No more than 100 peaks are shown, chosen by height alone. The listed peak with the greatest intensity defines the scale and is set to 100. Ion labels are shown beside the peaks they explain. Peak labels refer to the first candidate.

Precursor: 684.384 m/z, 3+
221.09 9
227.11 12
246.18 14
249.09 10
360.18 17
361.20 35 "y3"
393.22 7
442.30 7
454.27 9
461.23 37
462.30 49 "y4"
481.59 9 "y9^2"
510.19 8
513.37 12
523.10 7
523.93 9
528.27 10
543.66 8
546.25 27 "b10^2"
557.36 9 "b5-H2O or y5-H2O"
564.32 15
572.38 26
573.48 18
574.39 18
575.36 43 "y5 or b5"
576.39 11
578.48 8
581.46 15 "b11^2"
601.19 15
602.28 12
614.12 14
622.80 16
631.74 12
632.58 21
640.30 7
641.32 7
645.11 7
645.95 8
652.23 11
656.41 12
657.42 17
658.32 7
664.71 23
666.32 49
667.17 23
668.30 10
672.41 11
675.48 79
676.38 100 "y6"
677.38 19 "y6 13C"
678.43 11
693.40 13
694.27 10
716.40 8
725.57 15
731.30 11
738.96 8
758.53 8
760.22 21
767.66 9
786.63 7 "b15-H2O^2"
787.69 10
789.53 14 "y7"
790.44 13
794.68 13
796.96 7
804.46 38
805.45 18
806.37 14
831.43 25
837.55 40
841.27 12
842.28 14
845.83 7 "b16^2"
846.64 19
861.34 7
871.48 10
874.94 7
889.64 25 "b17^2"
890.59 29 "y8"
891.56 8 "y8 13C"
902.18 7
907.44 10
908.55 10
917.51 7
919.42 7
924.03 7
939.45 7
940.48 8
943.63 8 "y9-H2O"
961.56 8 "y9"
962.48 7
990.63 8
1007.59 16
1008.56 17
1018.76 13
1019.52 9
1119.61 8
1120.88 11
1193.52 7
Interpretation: RPLHAGDEITATLTITSVR
Estimated confidence: 0.99
Runners-up: nothing close
Formula: C88H151N27O29; Intensity explained: 26%; Protein's organism: Cutibacterium granulosum; Order not shown by the fragments: R1-T10, T14-I15, V18-R19

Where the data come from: The biological material was derived from Cutibacterium granulosum DSM 20700. For digestion, trypsin was used. Instrument used: Orbitrap Fusion Lumos. Fragmentation used: CID. MS2 resolution: low (0.5 m/z tolerance).